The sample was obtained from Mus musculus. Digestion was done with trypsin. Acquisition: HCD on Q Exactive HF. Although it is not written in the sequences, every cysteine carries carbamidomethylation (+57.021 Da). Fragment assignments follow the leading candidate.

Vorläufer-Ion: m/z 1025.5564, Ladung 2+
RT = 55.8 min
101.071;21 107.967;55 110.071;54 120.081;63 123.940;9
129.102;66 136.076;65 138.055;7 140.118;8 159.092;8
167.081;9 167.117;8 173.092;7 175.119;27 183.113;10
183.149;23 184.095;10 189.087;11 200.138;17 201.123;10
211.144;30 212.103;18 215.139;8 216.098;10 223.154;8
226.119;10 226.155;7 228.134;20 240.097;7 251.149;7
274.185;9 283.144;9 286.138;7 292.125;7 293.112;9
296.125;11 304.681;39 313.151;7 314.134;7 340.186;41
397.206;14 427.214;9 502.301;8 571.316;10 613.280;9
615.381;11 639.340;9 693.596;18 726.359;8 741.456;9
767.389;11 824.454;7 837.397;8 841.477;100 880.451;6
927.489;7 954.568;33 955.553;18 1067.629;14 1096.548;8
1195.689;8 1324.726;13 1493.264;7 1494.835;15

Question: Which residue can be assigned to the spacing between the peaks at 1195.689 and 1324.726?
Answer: The two peaks differ by 129.037; this matches glutamate (E), residue mass 129.043.

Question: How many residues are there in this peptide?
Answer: 17 amino acid residues.

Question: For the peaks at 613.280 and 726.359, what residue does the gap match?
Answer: Gap of 113.079 observed, consistent with residue mass 113.084 for leucine or isoleucine (L/I).

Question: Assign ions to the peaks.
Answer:
- y6, 841.48
- int. PLE, 340.19
- y7, 954.57
- y1, 175.12
- immonium Q, 101.07
- y12, 1494.84
- y8, 1067.63
- int. PLEG, 397.21
- y10, 1324.73
- y4, 615.38
- a2, 189.09
- b3-H2O, 296.13
- b6, 613.28
- y2, 274.19
- b4, 427.21
- b10, 1096.55
- b8-H2O, 837.40
- y9, 1195.69
- y3, 502.30
- b7, 726.36
- a3, 286.14
- b3, 314.13
- y6-NH3, 824.45
- b15-NH3++, 880.45

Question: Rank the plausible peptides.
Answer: {"DTPLEGLEQLLPELK[Succinyl]VR": 0.99}